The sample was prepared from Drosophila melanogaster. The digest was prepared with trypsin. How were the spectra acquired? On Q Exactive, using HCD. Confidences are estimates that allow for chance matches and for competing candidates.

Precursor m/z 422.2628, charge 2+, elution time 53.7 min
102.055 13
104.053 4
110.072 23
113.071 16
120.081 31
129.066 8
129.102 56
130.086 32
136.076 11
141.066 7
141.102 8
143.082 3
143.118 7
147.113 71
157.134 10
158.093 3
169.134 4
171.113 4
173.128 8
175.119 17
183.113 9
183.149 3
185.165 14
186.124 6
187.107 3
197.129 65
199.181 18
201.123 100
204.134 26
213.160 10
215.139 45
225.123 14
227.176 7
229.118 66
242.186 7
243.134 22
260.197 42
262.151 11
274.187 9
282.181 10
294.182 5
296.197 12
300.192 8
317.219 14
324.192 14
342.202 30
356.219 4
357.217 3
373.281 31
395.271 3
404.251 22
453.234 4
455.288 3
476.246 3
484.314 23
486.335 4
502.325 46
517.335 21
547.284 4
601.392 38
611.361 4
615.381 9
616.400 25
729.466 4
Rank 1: ELVELLK (toss-up) / ELVEILK (toss-up)
Measured neutral mass: 842.511 Da
Peaks accounted for, taking the likeliest candidate:
| m/z | ion |
|---|---|
| 102.055 | a1 |
| 129.102 | y1-H2O |
| 130.086 | y1-NH3 |
| 147.113 | y1 |
| 215.139 | a2 |
| 225.123 | b2-H2O |
| 242.186 | y2-H2O |
| 243.134 | b2 |
| 260.197 | y2 |
| 324.192 | b3-H2O |
| 342.202 | b3 |
| 356.219 | int(ELL) |
| 373.281 | y3 |
| 453.234 | b4-H2O |
| 455.288 | int(LVEL) |
| 484.314 | y4-H2O |
| 502.325 | y4 |
| 601.392 | y5 |